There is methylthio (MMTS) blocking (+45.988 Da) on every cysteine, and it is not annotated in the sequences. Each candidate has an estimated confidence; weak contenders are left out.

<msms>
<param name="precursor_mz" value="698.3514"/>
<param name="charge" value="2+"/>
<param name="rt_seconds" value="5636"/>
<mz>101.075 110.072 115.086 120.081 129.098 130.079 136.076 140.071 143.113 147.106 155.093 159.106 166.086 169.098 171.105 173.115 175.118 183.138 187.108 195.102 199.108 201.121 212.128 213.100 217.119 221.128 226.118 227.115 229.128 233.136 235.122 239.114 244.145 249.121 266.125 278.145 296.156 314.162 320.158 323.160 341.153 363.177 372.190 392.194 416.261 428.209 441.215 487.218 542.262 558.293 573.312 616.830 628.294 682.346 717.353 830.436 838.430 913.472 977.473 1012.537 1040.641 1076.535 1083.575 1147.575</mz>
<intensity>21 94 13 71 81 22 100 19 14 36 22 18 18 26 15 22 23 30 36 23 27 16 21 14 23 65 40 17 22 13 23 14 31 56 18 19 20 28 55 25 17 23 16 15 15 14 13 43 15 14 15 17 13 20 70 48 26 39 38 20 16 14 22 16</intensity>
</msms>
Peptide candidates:
#1 TFAVM[+15.9949]IGEDIQR (0.99)
Molecular formula: C60H98N16O20S
Monoisotopic mass: 1394.6864 Da
Precursor mass error: +1.3 ppm
From protein: Aspartate ammonia-lyase (aspA, A0A5T2CP69)
Protein positions: 203-214
Stretches of unproven order: T1-F2, G7-D9, I10-Q11
Peak labels:
120.08,imm(F)
717.35,y6
221.13,a2
249.12,b2
320.16,b3
830.44,y7
913.47,y8-CH4SO
977.47,y8
175.12,y1
1083.58,y10-CH4SO
1012.54,y9-CH4SO
1147.58,y10
416.26,y3
1076.54,y9

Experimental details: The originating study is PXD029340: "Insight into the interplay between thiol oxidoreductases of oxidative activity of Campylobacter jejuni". The material is from Campylobacter jejuni subsp. jejuni 81116. Protease for the digest: trypsin. Source instrument: Q Exactive.